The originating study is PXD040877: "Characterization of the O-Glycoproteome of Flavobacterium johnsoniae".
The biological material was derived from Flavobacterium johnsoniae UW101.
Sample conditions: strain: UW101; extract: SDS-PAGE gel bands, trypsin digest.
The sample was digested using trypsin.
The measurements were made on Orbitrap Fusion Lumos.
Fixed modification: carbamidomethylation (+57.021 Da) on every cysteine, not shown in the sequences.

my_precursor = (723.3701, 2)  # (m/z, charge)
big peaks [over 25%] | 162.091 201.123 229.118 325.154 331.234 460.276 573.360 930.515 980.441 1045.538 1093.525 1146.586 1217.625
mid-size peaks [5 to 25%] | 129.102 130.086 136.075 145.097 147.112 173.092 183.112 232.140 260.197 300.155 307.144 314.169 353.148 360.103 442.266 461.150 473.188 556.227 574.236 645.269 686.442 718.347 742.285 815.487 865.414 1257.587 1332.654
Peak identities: 129.10 [y1-H2O], 130.09 [y1-NH3], 145.10 [AT-CO internal], 147.11 [y1], 173.09 [AT internal], 201.12 [a2], 229.12 [b2], 260.20 [y2], 300.16 [b3], 314.17 [IEA internal], 331.23 [y3], 360.10 [DDE internal], 442.27 [y4-H2O], 460.28 [y4], 461.15 [TDDE internal], 473.19 [DDEI internal], 573.36 [y5], 686.44 [y6], 742.29 [b7-H2O], 815.49 [y7], 930.52 [y8], 1045.54 [y9], 1146.59 [y10], 1217.63 [y11], 1332.65 [y12]
Peptide: LDATDDEIIEALK (confidence 99%)
Modified residues: none | Explained intensity: 67% | Bond coverage: 12 of 12 | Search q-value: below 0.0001 | Source protein: ABC transporter related (Fjoh_0115, A5FNR8) | Residues: 469-481 | Species: Flavobacterium johnsoniae